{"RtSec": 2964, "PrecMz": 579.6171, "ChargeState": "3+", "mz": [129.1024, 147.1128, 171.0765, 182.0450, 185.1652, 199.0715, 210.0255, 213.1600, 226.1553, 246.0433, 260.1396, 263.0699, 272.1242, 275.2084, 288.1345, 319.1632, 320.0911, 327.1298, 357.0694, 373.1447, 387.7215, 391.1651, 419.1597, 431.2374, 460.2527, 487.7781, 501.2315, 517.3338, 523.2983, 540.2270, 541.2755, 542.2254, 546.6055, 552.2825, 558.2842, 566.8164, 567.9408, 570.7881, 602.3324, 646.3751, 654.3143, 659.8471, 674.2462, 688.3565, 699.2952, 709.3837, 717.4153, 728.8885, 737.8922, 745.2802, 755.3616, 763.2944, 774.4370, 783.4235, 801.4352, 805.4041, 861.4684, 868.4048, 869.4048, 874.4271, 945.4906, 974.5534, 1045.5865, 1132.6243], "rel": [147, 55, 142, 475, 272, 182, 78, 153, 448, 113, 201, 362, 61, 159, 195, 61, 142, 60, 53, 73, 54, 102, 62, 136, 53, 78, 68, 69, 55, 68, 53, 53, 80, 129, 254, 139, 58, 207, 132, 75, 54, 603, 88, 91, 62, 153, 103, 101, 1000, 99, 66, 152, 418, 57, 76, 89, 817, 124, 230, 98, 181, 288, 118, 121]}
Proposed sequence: DM[+15.9949]GVDASALSGAELEKK - confident
Mods: oxidation on M2
Theoretical neutral mass: 1735.8298 Da
Mass error: -0.2 ppm
Explained intensity: 61%
Protein match: DNA-directed RNA polymerase subunit beta (rpoB, Q3ZX01)
Residues: 1035-1051
Protein's organism: Dehalococcoides mccartyi
Observed mass: 1735.829 Da
Labelled peaks: 129.1024 is y(1)-H2O, 147.1128 is y(1), 199.0715 is b(2)-CH4SO, 263.0699 is b(2), 272.1242 is internal GVD, 275.2084 is y(2), 320.0911 is b(3), 387.7215 is y(7)²⁺, 391.1651 is a(4), 419.1597 is b(4), 431.2374 is y(8)²⁺, 487.7781 is y(9)²⁺, 517.3338 is y(4), 523.2983 is y(10)²⁺, 541.2755 is y(16)³⁺, 558.2842 is p-CH4SO³⁺, 566.8164 is y(11)²⁺, 602.3324 is y(12)²⁺, 646.3751 is y(5), 659.8471 is y(13)²⁺, 674.2462 is b(7)-H2O, 699.2952 is b(8)-CH4SO, 709.3837 is y(14)²⁺, 717.4153 is y(6), 728.8885 is y(15)-H2O²⁺, 737.8922 is y(15)²⁺, 745.2802 is b(8)-H2O, 763.2944 is b(8), 774.4370 is y(7), 861.4684 is y(8), 974.5534 is y(9), 1045.5865 is y(10), 1132.6243 is y(11)

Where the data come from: This sample is of Dehalococcoides mccartyi CBDB1 origin. The sample: strain: CBDB1; material: cells; medium: carbonate-buffered synthetic medium with acetate, hydrogen and 1,2,3-trichlorobenzene. The peptides come from proteins digested with trypsin.